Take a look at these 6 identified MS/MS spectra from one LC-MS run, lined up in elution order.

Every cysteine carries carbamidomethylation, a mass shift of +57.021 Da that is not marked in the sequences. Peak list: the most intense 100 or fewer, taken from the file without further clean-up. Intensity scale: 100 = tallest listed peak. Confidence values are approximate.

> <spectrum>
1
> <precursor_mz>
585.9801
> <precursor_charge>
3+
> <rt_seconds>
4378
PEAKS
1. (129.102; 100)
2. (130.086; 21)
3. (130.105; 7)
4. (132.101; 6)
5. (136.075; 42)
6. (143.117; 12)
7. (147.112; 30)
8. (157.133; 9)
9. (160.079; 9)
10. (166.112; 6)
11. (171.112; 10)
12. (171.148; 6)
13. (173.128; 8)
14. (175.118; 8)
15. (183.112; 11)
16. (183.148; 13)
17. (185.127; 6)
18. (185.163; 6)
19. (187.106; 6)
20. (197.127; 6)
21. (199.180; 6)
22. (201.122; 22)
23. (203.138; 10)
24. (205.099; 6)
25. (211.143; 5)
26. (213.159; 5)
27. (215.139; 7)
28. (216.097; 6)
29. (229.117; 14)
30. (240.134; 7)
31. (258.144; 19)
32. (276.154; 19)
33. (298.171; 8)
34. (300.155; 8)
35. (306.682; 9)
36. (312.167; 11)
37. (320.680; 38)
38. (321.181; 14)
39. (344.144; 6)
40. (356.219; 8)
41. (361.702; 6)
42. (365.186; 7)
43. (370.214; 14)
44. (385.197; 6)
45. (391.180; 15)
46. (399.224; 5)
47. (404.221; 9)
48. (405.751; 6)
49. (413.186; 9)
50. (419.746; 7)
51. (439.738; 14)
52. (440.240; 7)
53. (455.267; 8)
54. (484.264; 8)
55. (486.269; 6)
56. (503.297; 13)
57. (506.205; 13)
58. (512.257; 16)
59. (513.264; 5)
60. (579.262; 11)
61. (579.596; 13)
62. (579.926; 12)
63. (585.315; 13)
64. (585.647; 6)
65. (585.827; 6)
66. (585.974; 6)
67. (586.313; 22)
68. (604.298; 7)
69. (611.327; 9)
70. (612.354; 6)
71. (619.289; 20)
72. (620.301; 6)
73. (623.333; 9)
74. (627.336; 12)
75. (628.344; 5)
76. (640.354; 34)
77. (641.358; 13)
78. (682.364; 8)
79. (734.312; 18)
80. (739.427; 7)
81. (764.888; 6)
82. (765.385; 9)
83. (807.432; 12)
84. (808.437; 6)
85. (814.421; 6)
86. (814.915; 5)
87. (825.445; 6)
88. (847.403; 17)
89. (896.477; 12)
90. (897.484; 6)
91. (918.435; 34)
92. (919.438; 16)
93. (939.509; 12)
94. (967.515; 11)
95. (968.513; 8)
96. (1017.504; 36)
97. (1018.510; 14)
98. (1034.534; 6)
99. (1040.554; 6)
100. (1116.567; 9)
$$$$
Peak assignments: 129.102 is y(1)-H2O, 320.680 is b(6)^2, 1017.504 is y(9), 918.435 is y(8), 640.354 is b(6), 147.112 is y(1), 130.086 is y(1)-NH3, 619.289 is y(5), 276.154 is y(2), 258.144 is y(2)-H2O, 734.312 is y(6), 847.403 is y(7), 919.438 is y(8)+i, 391.180 is y(3), 321.181 is b(6)^2+i, 370.214 is b(7)^2, 1018.510 is y(9)+i, 641.358 is b(6)+i, 506.205 is y(4), 503.297 is b(5), 312.167 is b(6)-NH3^2, 1116.567 is y(10), 623.333 is b(6)-NH3, 765.385 is y(14)^2+i, 455.267 is b(9)^2, 300.155 is int(AID), 419.746 is b(8)^2, 130.105 is y(1)-H2O+i, 739.427 is b(7), 612.354 is a(6), 361.702 is b(7)-NH3^2, 344.144 is int(DIN[+0.9840]), 814.421 is y(15)^2, 585.974 is p^3, 486.269 is b(5)-NH3, 764.888 is y(14)^2, 814.915 is y(15)^2+i, 211.143 is b(2)-NH3, 399.224 is int(VAID)
Possible sequences:
- KVFGAHVVAIDIN[+0.9840]DEK 99%
Theoretical neutral mass: 1754.9203 Da
Measured neutral mass: 1754.918 Da
Residues whose order the peaks leave open: F3-A5

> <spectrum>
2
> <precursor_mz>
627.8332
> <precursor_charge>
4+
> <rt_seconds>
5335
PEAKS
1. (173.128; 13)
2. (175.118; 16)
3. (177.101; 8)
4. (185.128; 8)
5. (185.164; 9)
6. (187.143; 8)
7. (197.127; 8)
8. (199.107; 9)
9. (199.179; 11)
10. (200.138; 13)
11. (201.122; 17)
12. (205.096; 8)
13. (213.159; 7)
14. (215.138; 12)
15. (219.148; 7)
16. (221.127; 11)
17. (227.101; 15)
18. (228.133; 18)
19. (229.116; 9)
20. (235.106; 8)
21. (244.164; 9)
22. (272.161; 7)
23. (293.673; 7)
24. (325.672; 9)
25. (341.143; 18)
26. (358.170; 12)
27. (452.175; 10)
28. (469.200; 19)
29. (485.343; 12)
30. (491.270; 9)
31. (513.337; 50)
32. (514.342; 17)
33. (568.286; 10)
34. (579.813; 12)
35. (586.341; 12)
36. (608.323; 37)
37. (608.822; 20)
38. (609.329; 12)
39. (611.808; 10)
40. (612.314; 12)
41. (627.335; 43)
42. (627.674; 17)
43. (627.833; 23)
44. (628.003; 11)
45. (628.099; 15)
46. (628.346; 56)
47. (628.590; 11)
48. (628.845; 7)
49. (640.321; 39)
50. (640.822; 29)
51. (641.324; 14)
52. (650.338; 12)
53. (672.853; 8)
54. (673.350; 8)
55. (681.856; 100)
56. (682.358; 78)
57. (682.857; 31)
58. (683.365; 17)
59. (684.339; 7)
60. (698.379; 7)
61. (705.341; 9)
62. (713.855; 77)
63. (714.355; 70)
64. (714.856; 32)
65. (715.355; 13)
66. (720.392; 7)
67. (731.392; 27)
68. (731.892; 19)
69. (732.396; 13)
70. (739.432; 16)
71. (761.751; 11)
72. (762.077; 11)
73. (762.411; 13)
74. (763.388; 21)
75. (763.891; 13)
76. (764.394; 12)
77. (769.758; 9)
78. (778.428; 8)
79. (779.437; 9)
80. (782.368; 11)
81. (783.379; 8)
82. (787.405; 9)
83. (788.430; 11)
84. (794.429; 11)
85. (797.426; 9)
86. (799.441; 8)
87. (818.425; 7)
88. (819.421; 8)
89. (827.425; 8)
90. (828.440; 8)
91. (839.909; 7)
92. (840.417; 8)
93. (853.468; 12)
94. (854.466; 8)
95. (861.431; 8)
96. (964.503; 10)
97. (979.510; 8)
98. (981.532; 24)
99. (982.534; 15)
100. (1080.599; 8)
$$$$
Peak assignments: 681.856 is y(13)-CH4SO^2, 682.358 is y(13)-CH4SO^2+i, 713.855 is y(13)^2, 714.355 is y(13)^2+i, 513.337 is b(5), 640.321 is y(12)^2, 608.323 is y(12)-CH4SO^2, 714.856 is y(13)^2+2i, 682.857 is y(13)-CH4SO^2+2i, 640.822 is y(12)^2+i, 731.392 is y(14)-CH4SO^2, 981.532 is b(9), 763.388 is y(14)^2, 608.822 is y(12)-CH4SO^2+i, 731.892 is y(14)-CH4SO^2+i, 469.200 is int(PENQ), 341.143 is int(PEN), 683.365 is y(13)-CH4SO^2+3i, 514.342 is b(5)+i, 175.118 is y(1), 739.432 is b(7), 982.534 is b(9)+i, 641.324 is y(12)^2+2i, 715.355 is y(13)^2+3i, 732.396 is y(14)-CH4SO^2+2i, 763.891 is y(14)^2+i, 579.813 is y(11)-CH4SO^2, 485.343 is a(5), 609.329 is y(12)-CH4SO^2+2i, 650.338 is y(5), 853.468 is b(8), 612.314 is y(11)^2+i, 764.394 is y(14)^2+2i, 586.341 is y(5)-CH4SO, 611.808 is y(11)^2, 964.503 is b(9)-NH3, 705.341 is y(13)-NH3^2, 325.672 is y(5)^2, 491.270 is b(9)^2, 827.425 is y(15)^2, 979.510 is b(19)^2, 1080.599 is b(10), 854.466 is b(8)+i, 293.673 is y(5)-CH4SO^2, 272.161 is int(ITG)
Possible sequences:
- KITGLPENQVFGSGTVLDTARM[+15.9949]R at M+2 90%
Theoretical neutral mass: 2505.3010 Da
Measured neutral mass: 2507.304 Da (M+2 peak)
Residues whose order the peaks leave open: K1-L5, P6-E7, S13-D18, A20-M22

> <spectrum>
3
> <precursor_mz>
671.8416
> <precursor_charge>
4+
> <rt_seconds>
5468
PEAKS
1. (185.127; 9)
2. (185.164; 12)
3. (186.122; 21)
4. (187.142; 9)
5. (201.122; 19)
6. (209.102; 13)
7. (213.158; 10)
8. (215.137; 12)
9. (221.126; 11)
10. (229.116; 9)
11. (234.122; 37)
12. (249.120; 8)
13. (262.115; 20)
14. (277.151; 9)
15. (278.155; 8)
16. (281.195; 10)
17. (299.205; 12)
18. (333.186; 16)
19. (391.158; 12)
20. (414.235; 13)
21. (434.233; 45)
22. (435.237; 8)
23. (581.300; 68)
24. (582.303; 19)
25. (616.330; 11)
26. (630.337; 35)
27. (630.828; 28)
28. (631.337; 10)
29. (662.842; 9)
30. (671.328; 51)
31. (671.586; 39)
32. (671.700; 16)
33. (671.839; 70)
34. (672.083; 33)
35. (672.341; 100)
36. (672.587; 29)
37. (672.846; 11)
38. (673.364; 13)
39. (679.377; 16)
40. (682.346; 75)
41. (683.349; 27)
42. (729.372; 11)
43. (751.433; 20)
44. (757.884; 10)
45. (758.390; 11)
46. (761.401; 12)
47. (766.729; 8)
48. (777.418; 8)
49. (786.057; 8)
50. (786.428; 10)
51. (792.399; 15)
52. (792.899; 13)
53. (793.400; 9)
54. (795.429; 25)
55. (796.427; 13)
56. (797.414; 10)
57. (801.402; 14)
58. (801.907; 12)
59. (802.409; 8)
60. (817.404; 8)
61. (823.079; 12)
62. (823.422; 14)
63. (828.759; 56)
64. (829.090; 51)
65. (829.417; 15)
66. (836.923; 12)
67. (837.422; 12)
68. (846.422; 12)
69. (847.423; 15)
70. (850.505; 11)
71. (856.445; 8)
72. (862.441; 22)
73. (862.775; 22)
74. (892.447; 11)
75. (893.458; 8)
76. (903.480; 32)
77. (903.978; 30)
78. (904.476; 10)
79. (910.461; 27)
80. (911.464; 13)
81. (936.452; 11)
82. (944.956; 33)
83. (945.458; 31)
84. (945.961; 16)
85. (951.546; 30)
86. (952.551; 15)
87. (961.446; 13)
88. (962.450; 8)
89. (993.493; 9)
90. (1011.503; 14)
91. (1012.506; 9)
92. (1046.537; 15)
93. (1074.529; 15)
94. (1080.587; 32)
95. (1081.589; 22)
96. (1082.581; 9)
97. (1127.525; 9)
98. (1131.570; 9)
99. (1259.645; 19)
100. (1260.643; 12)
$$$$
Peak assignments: 682.346 is y(6), 671.839 is p^4+i, 581.300 is y(5), 434.233 is y(4), 671.586 is p^4, 944.956 is b(19)^2, 945.458 is b(19)^2+i, 683.349 is y(6)+i, 910.461 is y(8), 795.429 is y(7), 186.122 is b(2), 582.303 is y(5)+i, 201.122 is int(LD-CO), 1259.645 is b(12), 945.961 is b(19)^2+2i, 333.186 is y(3), 792.399 is b(16)-H2O^2, 1011.503 is y(9), 801.402 is b(16)^2, 792.899 is b(16)-H2O^2+i, 911.464 is y(8)+i, 414.235 is b(4), 796.427 is y(7)+i, 837.422 is b(17)^2+i, 801.907 is b(16)^2+i, 299.205 is b(3), 215.137 is int(LT), 1260.643 is b(12)+i, 846.422 is y(17)^2, 836.923 is b(17)^2, 221.126 is int(TF-CO), 758.390 is b(15)^2+i, 729.372 is b(14)^2, 936.452 is b(19)-NH3^2, 892.447 is y(8)-H2O, 281.195 is b(3)-H2O, 757.884 is b(15)^2, 1012.506 is y(9)+i, 187.142 is int(LT-CO), 793.400 is b(16)-H2O^2+2i, 229.116 is int(LD), 993.493 is y(9)-H2O, 777.418 is y(7)-H2O, 802.409 is b(16)^2+2i, 893.458 is y(8)-H2O+i, 249.120 is int(TF), 435.237 is y(4)+i
Possible sequences:
- GKLDGYAMRAPVPTGSATDLTFTASR at M+1 99%
Theoretical neutral mass: 2682.3435 Da
Measured neutral mass: 2683.337 Da (M+1 peak)
Residues whose order the peaks leave open: G1-K2, G5-R9, A10-V12, P13-T14, A24-R26

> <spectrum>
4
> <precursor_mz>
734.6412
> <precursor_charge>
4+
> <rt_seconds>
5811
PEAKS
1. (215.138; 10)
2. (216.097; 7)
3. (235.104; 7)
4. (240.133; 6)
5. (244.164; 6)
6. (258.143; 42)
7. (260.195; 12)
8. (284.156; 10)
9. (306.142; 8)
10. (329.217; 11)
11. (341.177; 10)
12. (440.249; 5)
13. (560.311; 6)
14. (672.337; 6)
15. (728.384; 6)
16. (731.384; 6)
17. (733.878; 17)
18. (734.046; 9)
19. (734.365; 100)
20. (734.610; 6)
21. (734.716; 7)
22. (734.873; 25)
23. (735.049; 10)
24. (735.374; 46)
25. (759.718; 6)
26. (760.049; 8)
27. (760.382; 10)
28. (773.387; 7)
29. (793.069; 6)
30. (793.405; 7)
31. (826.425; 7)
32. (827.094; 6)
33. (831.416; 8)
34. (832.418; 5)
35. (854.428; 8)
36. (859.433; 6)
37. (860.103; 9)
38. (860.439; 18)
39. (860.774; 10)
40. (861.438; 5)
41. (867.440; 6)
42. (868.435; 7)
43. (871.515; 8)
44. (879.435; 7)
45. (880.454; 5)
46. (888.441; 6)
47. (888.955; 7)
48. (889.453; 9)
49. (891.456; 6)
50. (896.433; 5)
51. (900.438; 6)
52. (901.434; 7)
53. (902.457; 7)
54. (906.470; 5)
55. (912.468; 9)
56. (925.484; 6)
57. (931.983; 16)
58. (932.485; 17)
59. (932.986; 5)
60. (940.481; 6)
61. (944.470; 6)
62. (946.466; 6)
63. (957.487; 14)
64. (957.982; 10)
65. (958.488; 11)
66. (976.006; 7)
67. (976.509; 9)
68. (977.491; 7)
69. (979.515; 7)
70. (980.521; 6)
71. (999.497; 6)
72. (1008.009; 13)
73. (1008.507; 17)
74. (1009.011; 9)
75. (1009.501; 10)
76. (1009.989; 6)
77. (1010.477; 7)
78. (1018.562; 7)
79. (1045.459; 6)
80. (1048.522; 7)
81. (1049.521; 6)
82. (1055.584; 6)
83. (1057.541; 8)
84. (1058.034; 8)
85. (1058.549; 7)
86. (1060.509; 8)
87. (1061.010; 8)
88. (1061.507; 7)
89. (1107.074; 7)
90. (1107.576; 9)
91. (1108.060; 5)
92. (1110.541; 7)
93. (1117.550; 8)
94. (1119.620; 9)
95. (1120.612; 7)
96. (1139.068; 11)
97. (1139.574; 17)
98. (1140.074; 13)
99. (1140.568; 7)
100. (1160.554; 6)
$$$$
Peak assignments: 258.143 is b(3), 860.439 is y(23)^3+i, 1139.574 is y(20)^2+i, 1008.507 is y(18)^2+i, 957.487 is y(17)^2, 1008.009 is y(18)^2, 1140.074 is y(20)^2+2i, 260.195 is y(2), 1139.068 is y(20)^2, 958.488 is y(17)^2+2i, 860.774 is y(23)^3+2i, 957.982 is y(17)^2+i, 760.382 is y(20)^3+2i, 976.509 is y(18)-CH4SO^2+i, 1107.576 is y(20)-CH4SO^2+i, 1119.620 is y(10), 889.453 is y(16)^2+i, 860.103 is y(23)^3, 1009.011 is y(18)^2+2i, 871.515 is y(8), 1057.541 is y(19)^2, 1058.034 is y(19)^2+i, 760.049 is y(20)^3+i, 826.425 is y(22)^3, 1048.522 is y(19)-H2O^2, 1018.562 is y(9), 976.006 is y(18)-CH4SO^2, 1140.568 is y(20)^2+3i, 1107.074 is y(20)-CH4SO^2, 888.955 is y(16)^2, 999.497 is y(18)-NH3^2, 759.718 is y(20)^3, 925.484 is y(17)-CH4SO^2, 560.311 is y(10)^2, 672.337 is y(18)^3, 859.433 is b(24)^3, 240.133 is b(3)-H2O, 880.454 is y(16)-NH3^2, 440.249 is b(5)-H2O
Possible sequences:
- SLGVTTVYVTHDQTEALTM[+15.9949]GDRIAVLK at M+1 99%
Theoretical neutral mass: 2933.5168 Da
Measured neutral mass: 2934.536 Da (M+1 peak)
Residues whose order the peaks leave open: S1-G3, T6-V7, D12-L17, G20-A24, L26-K27

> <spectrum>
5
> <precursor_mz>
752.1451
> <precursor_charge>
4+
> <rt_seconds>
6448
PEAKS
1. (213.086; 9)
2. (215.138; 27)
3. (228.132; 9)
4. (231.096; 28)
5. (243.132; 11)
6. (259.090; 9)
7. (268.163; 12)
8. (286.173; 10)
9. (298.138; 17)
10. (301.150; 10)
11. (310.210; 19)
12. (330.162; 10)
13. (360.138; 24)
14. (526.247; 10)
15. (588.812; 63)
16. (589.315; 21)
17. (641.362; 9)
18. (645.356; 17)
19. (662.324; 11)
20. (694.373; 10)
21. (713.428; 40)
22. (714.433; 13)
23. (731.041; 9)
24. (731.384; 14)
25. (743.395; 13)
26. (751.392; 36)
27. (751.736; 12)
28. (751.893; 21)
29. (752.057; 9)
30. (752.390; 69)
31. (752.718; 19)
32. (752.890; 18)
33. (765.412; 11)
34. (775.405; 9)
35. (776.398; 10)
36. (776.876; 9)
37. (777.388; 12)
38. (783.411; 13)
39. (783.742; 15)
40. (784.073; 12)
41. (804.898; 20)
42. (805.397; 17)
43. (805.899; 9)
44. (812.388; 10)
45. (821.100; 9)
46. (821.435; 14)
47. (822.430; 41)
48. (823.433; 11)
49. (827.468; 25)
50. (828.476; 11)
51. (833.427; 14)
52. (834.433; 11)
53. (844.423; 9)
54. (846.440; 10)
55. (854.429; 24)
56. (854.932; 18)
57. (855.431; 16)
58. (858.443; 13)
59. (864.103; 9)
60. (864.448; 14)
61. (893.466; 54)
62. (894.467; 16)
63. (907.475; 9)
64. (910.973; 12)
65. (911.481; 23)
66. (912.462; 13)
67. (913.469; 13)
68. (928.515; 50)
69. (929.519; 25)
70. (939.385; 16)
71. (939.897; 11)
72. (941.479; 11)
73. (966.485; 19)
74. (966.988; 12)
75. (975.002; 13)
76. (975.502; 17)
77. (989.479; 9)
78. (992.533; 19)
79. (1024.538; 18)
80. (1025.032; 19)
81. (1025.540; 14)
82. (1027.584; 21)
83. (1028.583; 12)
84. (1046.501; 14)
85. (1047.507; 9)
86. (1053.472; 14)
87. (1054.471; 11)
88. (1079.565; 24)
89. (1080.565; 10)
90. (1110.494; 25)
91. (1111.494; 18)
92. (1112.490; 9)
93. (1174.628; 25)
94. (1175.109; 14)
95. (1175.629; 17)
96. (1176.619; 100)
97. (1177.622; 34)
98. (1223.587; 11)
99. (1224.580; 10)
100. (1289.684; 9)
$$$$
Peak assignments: 928.515 is y(8), 713.428 is y(6), 929.519 is y(8)+i, 827.468 is y(7), 360.138 is int(TEE), 1079.565 is y(19)-H2O^2, 854.429 is y(15)^2, 911.481 is y(8)-NH3, 1027.584 is y(9), 751.893 is p^4, 804.898 is y(14)^2, 1025.032 is y(18)^2+i, 966.485 is y(17)-NH3^2, 854.932 is y(15)^2+i, 1024.538 is y(18)^2, 805.397 is y(14)^2+i, 975.502 is y(17)^2+i, 855.431 is y(15)^2+2i, 783.742 is y(21)^3+i, 821.435 is y(22)^3+i, 1025.540 is y(18)^2+2i, 833.427 is b(16)-H2O^2, 714.433 is y(6)+i, 975.002 is y(17)^2, 783.411 is y(21)^3, 966.988 is y(17)-NH3^2+i, 1028.583 is y(9)+i, 910.973 is y(16)^2, 784.073 is y(21)^3+2i, 268.163 is b(3)-H2O, 828.476 is y(7)+i, 301.150 is int(GDK), 526.247 is b(5)-H2O, 286.173 is b(3), 776.398 is y(13)^2, 805.899 is y(14)^2+2i, 989.479 is b(18)^2, 821.100 is y(22)^3
Possible sequences:
- ALTEEIGDKVQIVGDDFFVTNPERLAK at M+1 99%
Theoretical neutral mass: 3003.5553 Da
Measured neutral mass: 3004.551 Da (M+1 peak)
Residues whose order the peaks leave open: A1-T3, G7-K9, D15-F18, P22-K27

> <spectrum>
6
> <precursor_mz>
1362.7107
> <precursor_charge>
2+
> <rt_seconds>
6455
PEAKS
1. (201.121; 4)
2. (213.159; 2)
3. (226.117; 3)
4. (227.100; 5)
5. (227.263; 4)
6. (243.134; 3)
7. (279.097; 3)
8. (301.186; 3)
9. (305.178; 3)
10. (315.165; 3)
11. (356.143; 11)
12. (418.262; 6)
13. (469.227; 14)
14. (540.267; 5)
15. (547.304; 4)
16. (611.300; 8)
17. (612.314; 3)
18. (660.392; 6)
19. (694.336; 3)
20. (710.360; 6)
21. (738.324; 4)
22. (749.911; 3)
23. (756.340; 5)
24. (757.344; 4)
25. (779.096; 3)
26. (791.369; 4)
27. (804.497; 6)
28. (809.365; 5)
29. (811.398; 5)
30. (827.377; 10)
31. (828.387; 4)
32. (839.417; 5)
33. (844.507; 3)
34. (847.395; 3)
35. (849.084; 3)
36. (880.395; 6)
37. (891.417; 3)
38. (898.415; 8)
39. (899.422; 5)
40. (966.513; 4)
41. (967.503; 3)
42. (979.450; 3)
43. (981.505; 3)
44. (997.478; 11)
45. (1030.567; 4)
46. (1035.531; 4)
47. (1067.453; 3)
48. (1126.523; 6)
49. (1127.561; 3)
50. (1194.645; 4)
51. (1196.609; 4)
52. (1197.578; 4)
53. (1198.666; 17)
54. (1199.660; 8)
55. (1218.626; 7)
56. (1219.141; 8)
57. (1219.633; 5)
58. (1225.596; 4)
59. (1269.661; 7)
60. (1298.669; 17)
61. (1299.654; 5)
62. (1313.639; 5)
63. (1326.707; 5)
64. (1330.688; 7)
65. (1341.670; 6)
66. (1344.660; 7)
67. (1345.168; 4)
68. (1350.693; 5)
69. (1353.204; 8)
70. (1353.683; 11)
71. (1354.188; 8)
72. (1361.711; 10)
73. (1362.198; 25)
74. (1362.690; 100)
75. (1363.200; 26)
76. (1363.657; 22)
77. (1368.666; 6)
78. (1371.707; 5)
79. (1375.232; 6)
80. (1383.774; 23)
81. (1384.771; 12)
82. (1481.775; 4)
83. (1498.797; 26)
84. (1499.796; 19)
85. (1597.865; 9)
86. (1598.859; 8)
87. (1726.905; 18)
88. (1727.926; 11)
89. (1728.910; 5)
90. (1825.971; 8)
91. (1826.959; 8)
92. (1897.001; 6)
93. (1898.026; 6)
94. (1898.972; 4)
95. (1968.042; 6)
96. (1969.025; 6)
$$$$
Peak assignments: 1362.690 is p^2+i, 1498.797 is y(15), 1363.200 is p^2+2i, 1362.198 is p^2, 1383.774 is y(14), 1499.796 is y(15)+i, 1726.905 is y(17), 1198.666 is y(12), 469.227 is int(PEEL), 1384.771 is y(14)+i, 1353.683 is p-NH3^2, 356.143 is int(PEE), 997.478 is b(10), 827.377 is b(8), 1597.865 is y(16), 1199.660 is y(12)+i, 1825.971 is y(18), 1826.959 is y(18)+i, 611.300 is int(PEELAA), 1598.859 is y(16)+i, 1353.204 is p-H2O^2, 898.415 is b(9), 1354.188 is p-NH3^2+i, 1218.626 is y(24)^2, 418.262 is y(4), 1126.523 is b(11), 1897.001 is y(19), 880.395 is b(9)-H2O, 1968.042 is y(20), 660.392 is y(6), 227.100 is int(PE), 809.365 is b(8)-H2O, 899.422 is b(9)+i, 756.340 is b(7), 738.324 is b(7)-H2O, 828.387 is b(8)+i, 547.304 is y(5), 1481.775 is y(15)-NH3, 1225.596 is b(12), 1030.567 is y(10), 757.344 is b(7)+i, 201.121 is y(2)-NH3, 979.450 is b(10)-H2O, 844.507 is y(8), 226.117 is int(PAG), 847.395 is b(17)^2, 305.178 is y(3), 749.911 is y(15)^2, 243.134 is int(EL)
Possible sequences:
- AN[+0.9840]TPEELAAVEVDGKPAGEAILELSAK at M+1 90%
Theoretical neutral mass: 2722.3913 Da
Measured neutral mass: 2723.407 Da (M+1 peak)
Residues whose order the peaks leave open: A1-T3, P4-L7, G14-K15, P16-A17, G18-E19, A20-I21, S25-K27

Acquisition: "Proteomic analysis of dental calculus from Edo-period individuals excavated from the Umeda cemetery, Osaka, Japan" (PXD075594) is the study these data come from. Calculus (<10 mg) decalcified with EDTA (Tryps-IN protocol); EDTA supernatant and washed pellet fractions digested with trypsin and Lys-C, C18 StageTip cleanup; LC-MS/MS on Orbitrap Q Exactive Plus. Sample conditions: organism: Homo sapiens; material: dental calculus (archaeological). Protein cleavage by trypsin. Acquisition: HCD on Q Exactive Plus.